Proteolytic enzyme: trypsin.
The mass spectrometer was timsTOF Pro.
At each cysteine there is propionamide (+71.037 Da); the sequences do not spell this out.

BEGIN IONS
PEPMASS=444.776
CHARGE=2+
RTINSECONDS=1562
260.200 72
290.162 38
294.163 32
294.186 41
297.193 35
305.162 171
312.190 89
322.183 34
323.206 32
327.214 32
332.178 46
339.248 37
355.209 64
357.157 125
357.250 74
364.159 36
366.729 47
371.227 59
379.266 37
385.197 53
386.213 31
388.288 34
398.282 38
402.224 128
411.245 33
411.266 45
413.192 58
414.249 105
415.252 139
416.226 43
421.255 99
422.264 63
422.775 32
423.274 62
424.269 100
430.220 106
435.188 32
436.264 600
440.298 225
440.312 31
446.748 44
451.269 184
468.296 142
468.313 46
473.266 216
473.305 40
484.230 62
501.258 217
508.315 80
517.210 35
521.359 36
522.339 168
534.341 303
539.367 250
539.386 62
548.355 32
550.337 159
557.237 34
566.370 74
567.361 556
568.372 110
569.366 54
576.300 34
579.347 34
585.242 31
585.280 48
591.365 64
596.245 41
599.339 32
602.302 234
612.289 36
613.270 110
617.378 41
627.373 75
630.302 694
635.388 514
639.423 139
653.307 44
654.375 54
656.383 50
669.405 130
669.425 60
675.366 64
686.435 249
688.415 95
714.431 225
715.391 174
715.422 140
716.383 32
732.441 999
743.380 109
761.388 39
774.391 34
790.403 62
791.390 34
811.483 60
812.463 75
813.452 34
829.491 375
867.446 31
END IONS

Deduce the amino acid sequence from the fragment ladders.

The precursor m/z of 444.776 at charge 2+ translates to a neutral mass of 887.537 Da.

y series, read from the C-terminus, beginning at water plus a proton (19.018):
y? 421.255: +402.237 = a gap, not read here
y? 534.341: +113.086 = L/I
y? 635.388: +101.047 = T
y? 732.441: +97.053 = P
From the last y ion up to MH+: 156.10 = R

b-ion series, N-terminus onward, starting at 1.007 (a proton):
b? 355.209: +354.202 = a gap, not read here
b? 468.296: +113.087 = L/I
b? 567.361: +99.065 = V
b? 714.431: +147.070 = F
Last b ion to MH+ minus water: 156.10 = R

RPTLVFR, calculated mass 887.534 Da, is the peptide that was matched. The mass differences alone cannot distinguish L from I.

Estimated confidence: secure
Fragment assignments: y2-NH3 305.16, internal PTL 312.19, a3 327.21, b3 355.21, y6²⁺ 366.73, y3 421.26, precursor-NH3²⁺ 436.26, a4 440.30, b4-NH3 451.27, b4 468.30, y4 534.34, a5 539.37, b5-NH3 550.34, b5 567.36, y5-H2O 617.38, y5 635.39, a6 686.44, b6 714.43, y6-NH3 715.42, y6 732.44